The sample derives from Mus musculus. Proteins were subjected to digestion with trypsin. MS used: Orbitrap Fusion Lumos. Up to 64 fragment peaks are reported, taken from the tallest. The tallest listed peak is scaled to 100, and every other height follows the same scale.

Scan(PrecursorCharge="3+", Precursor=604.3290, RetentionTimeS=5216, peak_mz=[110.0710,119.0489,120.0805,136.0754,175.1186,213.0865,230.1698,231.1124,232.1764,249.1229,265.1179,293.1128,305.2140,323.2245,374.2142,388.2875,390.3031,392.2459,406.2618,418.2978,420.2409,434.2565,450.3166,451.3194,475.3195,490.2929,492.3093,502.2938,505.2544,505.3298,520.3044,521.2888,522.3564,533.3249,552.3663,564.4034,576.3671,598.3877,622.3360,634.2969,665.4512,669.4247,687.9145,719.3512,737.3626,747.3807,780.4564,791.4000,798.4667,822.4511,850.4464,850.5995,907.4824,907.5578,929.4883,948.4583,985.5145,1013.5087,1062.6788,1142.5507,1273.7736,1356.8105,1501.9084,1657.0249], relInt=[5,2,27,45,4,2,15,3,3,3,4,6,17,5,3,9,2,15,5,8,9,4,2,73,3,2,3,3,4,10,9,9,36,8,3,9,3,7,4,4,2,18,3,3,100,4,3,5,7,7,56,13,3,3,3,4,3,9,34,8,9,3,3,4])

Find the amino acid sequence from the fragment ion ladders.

The precursor is at m/z 604.3290, its charge is 3+, and its neutral mass is 1809.965 Da.

Start at 19.018 (water plus a proton) and follow the y series from the C-terminus:
y1 451.3194: +432.3016 = K(+304.21)
y2 522.3564: +71.0370 = A
y3 669.4247: +147.0683 = F
y4 798.4667: +129.0420 = E
Subtract the last y ion from the whole peptide (MH+): 1012.51 = a gap (residues unknown)

For the b series, read from the N-terminus and start from a proton (1.007):
b1 406.2618: +405.2545 = T with the terminal +304.21
b2 521.2888: +115.0270 = D
b3 622.3360: +101.0472 = T
b4 737.3626: +115.0266 = D
b5 850.4464: +113.0838 = L/I
b6 1013.5087: +163.0623 = Y
b7 1142.5507: +129.0420 = E
Last b ion to whole peptide (MH+, less water): 650.41 = a gap (residues unknown)

The peptide matched here is [TMTpro]-TDTDLYEFAK[TMTpro]; its mass is calculated as 1809.965 Da. The steps do not tell L from I, so the letters chosen there are not shown by the ladders.

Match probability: 0.99
Fragment assignments: 451.3194 is y1, 522.3564 is y2, 669.4247 is y3, 798.4667 is y4, 406.2618 is b1, 521.2888 is b2, 622.3360 is b3, 737.3626 is b4, 850.4464 is b5, 1013.5087 is b6, 1142.5507 is b7, 505.3298 is y2-NH3, 780.4564 is y4-H2O, 719.3512 is b4-H2O, 822.4511 is a5, 985.5145 is a6, 265.1179 is int YE-CO, 293.1128 is int YE, 120.0805 is immonium F, 136.0754 is immonium Y, 305.2140 is intact tag